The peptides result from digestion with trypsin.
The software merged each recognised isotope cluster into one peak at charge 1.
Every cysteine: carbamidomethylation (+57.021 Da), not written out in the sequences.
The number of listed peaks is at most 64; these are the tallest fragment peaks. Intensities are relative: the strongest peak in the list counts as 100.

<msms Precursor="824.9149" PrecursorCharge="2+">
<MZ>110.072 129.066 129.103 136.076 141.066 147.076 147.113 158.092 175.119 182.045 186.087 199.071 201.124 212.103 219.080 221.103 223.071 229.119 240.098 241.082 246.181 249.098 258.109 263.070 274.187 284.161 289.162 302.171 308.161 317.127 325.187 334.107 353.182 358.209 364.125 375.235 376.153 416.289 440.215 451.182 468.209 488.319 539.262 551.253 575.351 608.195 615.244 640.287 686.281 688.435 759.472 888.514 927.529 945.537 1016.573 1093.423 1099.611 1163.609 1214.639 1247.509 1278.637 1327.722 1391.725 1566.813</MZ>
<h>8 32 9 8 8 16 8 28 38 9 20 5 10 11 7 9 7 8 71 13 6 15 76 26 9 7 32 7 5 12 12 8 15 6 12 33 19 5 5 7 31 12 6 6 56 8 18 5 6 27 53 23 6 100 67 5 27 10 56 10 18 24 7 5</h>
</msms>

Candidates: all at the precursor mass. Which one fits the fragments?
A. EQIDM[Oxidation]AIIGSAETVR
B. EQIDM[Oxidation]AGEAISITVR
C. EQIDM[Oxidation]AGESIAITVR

B, peptide EQIDM[Oxidation]AGEAISITVR.

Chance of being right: 0.99
Peak labels: 945.537 = y(9); 258.109 = b(2); 240.098 = b(2)-H2O; 1016.573 = y(10); 1214.639 = y(12)-CH4SO; 575.351 = y(5); 759.472 = y(7); 175.119 = y(1); 375.235 = y(3); 129.066 = int. AG; 468.209 = b(4)-H2O; 158.092 = y(1)-NH3; 688.435 = y(6); 1099.611 = y(11)-CH4SO; 263.070 = int. DM[Oxidation]; 1327.722 = y(13)-CH4SO; 888.514 = y(8); 376.153 = int. IDM[Oxidation]; 615.244 = b(5)-H2O; 1278.637 = y(12); 353.182 = b(3)-H2O; 241.082 = b(2)-NH3; 488.319 = y(4); 1163.609 = y(11); 201.124 = int. IS; 274.187 = y(2); 229.119 = int. ID; 334.107 = int. DM[Oxidation]A; 284.161 = int. SIT-H2O; 1391.725 = y(13); 219.080 = int. M[Oxidation]A; 302.171 = int. SIT; 358.209 = y(3)-NH3; 686.281 = b(6)-H2O; 927.529 = y(9)-H2O